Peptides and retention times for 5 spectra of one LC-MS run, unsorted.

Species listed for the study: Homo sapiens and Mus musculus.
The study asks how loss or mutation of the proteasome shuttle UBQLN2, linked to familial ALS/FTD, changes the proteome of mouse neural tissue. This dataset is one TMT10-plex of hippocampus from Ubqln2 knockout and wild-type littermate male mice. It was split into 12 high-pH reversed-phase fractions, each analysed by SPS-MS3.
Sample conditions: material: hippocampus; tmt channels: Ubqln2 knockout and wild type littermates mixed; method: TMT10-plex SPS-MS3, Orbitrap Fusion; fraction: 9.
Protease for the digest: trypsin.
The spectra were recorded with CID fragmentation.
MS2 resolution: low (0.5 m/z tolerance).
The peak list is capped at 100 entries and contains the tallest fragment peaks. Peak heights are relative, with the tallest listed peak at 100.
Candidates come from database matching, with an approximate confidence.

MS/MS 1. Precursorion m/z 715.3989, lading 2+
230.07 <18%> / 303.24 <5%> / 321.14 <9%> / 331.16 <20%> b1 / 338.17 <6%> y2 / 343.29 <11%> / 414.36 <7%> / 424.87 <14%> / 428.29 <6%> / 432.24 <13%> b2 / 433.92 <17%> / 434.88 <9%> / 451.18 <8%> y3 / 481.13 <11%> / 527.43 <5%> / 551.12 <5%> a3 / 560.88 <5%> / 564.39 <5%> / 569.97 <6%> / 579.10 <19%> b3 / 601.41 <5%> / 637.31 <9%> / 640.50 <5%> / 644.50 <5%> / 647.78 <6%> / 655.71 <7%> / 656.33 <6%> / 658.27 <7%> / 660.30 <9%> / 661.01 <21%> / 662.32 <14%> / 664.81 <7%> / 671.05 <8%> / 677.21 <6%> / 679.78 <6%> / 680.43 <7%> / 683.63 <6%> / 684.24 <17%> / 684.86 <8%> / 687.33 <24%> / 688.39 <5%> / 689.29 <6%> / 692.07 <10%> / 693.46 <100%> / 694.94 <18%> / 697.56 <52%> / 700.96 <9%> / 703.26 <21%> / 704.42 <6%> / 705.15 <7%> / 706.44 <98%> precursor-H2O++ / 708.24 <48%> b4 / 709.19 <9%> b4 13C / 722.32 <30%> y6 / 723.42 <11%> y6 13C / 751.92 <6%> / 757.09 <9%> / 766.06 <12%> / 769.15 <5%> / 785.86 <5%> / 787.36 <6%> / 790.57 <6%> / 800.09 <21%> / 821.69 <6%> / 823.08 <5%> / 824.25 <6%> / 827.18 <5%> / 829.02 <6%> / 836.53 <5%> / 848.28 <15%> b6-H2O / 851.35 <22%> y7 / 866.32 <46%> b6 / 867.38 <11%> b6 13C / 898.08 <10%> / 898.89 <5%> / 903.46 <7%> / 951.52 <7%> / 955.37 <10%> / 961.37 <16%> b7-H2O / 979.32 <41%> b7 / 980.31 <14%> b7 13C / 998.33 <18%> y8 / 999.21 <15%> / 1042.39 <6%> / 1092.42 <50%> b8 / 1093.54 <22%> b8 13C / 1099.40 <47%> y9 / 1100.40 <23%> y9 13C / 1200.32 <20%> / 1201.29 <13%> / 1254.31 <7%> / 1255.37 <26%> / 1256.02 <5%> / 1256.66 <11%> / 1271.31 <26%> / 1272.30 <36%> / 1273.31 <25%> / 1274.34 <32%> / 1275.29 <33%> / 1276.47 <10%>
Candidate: (+229.16)-TTFEGTILYR - confident
Recorded at 102.2 min

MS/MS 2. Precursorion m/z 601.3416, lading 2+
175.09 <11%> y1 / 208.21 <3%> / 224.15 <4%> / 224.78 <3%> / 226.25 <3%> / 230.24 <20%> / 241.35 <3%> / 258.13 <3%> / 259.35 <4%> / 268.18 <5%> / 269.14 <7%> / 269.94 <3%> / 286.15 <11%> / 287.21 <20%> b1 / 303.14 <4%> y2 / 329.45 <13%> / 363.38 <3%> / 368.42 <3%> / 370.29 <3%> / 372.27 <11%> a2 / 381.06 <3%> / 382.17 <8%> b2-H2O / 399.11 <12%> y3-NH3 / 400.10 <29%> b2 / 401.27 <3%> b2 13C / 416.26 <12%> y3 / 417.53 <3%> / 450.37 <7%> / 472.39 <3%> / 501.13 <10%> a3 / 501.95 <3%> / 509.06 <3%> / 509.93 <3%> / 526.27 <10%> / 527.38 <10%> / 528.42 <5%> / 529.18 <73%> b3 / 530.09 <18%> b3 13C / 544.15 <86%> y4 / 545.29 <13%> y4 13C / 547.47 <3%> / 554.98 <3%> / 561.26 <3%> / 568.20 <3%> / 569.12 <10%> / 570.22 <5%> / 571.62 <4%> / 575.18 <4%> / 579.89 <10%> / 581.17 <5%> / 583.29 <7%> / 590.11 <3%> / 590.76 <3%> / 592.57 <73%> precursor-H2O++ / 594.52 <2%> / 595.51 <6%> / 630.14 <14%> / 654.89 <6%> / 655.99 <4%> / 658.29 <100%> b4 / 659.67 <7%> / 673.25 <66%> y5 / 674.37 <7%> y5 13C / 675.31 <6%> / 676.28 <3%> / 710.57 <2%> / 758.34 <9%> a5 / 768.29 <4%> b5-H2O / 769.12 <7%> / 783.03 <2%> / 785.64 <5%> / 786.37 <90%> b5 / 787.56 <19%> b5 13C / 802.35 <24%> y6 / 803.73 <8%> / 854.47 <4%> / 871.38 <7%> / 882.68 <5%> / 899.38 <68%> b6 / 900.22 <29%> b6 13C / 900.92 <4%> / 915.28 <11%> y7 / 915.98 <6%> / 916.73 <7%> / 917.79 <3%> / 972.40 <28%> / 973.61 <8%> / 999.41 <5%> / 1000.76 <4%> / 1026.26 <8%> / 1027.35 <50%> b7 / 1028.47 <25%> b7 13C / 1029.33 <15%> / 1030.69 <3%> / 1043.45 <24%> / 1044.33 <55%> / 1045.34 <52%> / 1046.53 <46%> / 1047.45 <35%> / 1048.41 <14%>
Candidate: (+229.16)-GLEEQLQR - confident
Recorded at 39.7 min

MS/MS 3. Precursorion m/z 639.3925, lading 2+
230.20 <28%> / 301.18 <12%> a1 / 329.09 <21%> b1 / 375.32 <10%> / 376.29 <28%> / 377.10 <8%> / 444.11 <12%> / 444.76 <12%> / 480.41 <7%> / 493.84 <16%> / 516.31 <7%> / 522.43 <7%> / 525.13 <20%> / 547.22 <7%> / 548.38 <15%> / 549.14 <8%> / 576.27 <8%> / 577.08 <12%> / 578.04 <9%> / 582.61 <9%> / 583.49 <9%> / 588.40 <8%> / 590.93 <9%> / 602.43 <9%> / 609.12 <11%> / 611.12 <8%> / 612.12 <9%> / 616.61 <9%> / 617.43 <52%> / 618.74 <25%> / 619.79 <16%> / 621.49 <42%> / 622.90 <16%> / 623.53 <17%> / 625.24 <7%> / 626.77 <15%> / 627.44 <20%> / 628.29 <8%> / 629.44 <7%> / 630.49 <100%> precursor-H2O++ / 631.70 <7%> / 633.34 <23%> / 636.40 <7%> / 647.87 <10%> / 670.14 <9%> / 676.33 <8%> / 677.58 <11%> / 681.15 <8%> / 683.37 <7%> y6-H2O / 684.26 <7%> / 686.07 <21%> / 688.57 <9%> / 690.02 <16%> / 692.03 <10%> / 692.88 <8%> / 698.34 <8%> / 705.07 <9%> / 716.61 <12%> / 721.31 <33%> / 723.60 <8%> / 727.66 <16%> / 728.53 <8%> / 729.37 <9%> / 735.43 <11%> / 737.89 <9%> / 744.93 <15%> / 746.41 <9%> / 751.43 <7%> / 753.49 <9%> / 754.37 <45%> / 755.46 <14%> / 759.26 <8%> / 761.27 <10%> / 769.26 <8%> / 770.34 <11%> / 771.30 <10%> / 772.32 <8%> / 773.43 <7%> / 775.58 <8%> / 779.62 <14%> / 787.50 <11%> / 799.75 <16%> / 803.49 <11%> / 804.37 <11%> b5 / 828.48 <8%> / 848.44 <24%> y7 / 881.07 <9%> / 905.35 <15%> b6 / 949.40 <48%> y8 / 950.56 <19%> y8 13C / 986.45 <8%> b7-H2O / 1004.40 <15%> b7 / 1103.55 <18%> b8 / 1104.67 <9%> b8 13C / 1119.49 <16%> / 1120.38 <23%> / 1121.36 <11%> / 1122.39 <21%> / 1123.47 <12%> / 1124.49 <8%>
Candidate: (+229.16)-VTFLNTVVR - confident
Recorded at 125.6 min

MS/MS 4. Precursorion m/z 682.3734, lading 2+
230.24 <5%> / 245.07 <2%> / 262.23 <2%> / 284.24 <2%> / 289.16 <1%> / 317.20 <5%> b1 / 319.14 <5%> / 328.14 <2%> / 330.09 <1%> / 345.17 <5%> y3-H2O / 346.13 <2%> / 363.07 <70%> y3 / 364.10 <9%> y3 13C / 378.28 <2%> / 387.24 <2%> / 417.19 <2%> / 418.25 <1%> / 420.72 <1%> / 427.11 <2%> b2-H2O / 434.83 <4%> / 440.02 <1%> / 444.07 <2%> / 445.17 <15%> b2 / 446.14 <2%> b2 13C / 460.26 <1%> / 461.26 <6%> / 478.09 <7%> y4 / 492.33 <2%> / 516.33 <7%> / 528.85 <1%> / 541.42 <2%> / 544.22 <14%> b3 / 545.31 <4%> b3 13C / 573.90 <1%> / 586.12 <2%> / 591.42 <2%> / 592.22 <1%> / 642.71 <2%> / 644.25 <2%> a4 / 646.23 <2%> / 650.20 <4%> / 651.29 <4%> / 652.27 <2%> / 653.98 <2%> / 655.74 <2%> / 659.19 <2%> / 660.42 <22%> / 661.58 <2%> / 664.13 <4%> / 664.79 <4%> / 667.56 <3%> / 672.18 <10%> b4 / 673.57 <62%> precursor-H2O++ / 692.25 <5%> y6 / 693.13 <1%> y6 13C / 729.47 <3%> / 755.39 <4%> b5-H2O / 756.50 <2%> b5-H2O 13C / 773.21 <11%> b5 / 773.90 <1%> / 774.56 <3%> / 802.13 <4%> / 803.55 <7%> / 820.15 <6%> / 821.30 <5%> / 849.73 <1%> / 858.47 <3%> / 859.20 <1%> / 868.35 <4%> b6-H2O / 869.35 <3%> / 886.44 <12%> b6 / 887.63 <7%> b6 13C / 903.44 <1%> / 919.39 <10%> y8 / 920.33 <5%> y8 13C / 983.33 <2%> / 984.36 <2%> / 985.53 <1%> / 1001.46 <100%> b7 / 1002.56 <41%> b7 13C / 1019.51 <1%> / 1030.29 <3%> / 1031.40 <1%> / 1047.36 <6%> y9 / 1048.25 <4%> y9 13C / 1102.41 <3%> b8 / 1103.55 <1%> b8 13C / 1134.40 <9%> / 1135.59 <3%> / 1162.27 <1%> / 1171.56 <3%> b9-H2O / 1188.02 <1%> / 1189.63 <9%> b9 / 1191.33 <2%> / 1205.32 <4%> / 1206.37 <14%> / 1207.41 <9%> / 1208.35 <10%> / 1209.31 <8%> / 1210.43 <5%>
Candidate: (+229.16)-SQVQTIDTSR - confident
Recorded at 23.2 min

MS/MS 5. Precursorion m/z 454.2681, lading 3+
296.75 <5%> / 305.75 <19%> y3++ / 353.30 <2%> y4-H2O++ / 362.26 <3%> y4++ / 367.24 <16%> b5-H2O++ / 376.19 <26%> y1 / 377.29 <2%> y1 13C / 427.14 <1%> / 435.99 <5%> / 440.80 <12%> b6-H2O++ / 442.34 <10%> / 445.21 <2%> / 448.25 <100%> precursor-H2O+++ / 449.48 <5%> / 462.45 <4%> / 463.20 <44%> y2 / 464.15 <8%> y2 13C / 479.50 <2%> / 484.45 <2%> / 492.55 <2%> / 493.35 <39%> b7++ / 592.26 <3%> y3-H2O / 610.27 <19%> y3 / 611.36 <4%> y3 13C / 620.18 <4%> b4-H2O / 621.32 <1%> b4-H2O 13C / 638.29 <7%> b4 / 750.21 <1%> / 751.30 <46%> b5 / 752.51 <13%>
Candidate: (+229.16)-SYASLFSK(+229.16) - confident
Recorded at 111.0 min